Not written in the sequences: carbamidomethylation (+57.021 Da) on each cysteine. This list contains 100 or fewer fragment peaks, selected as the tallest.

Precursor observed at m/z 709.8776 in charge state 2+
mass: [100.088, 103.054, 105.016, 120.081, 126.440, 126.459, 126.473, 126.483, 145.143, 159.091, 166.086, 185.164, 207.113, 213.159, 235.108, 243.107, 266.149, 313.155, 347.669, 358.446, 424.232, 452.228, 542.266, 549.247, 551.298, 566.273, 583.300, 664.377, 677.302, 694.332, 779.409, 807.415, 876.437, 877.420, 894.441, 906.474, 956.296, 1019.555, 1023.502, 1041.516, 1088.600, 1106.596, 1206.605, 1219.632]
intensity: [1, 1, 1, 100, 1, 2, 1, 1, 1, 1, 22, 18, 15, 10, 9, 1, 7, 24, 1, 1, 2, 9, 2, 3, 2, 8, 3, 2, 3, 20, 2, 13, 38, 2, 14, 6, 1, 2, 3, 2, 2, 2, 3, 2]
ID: VIPPAWNQLSFF
Assignment confidence: very high, 99%
PTMs: none
Molecular formula: C71H99N15O16
Calculated mass: 1417.7394 Da
Error: +0.9 ppm
Cleavages seen: 6 of 11
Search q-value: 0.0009
Protein: uS12 prolyl 3,4-dihydroxylase (SMACR_00456, A0A8S8ZSL8)
Measured neutral mass: 1417.741 Da
Stretches of unproven order: V1-I2, P3-W6, N7-Q8
Peak identities:
120.081 imm(F)
159.091 imm(W)
166.086 y(1)
185.164 a(2)
207.113 int(SF-CO)
213.159 b(2)
235.108 int(SF)
243.107 int(NQ)
266.149 int(PPA)
313.155 y(2)
452.228 int(PPAW)
542.266 int(WNQL)
566.273 int(PPAWN)
664.377 b(6)
694.332 int(PPAWNQ)
906.474 b(8)
1019.555 b(9)
1088.600 b(10)-H2O
1106.596 b(10)
1206.605 y(10)

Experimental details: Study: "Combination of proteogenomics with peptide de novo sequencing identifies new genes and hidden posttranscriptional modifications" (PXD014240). organism=Sordaria macrospora. Sample details: strain: R19027 (wild type); genotype: wild type; genome: PRJNA391581; material: mycelium; time: 7 days; medium: BMM liquid medium; method: trypsin digestion, pH 8. Proteins were proteolysed with trypsin.